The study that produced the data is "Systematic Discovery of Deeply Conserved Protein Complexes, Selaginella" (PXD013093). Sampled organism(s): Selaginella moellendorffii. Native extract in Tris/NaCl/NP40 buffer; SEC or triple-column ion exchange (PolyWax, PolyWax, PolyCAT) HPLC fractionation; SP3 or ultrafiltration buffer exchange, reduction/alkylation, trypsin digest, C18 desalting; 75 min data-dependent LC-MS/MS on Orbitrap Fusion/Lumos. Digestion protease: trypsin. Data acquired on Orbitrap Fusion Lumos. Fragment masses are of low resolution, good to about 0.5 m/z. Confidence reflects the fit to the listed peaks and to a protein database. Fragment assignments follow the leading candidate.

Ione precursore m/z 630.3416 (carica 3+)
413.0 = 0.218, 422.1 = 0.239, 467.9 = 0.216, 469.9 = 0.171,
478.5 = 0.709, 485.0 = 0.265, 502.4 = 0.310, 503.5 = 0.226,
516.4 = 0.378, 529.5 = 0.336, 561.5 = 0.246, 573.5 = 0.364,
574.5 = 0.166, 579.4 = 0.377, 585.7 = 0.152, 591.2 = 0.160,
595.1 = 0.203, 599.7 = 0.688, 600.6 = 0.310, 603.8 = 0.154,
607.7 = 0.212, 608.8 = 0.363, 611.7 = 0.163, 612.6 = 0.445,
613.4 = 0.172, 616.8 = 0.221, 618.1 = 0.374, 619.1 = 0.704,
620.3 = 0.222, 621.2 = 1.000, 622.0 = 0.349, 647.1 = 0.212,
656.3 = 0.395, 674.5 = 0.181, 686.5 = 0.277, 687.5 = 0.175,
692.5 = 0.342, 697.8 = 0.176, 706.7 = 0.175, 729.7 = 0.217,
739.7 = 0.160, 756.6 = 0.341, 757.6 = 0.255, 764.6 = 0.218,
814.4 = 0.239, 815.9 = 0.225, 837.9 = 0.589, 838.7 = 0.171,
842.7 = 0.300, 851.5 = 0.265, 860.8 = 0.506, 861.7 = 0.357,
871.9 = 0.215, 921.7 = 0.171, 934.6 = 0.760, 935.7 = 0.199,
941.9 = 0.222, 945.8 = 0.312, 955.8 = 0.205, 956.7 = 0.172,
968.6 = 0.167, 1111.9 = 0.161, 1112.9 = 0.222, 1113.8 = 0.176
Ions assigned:
y5+	579.4
y6+	692.5
y8+	934.6
y8++	467.9
b6+	729.7
b7+	842.7
b7++	422.1
b8+	955.8
b10++	599.7
b11++	656.3
b12++	706.7
y5-H2O+	561.5
y6-H2O+	674.5
b11-H2O++	647.1
b12-H2O++	697.8
y4+ or b8++	478.5
y8+ isotope	935.7
Matches: {"LRNPFTLINQLTDTDK": "99%"}
Modified residues: none
Molecular formula: C83H137N23O27
Calculated monoisotopic mass: 1888.0054 Da
Cleavages seen: 6 of 15
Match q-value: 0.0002
Measured neutral mass: 1888.003 Da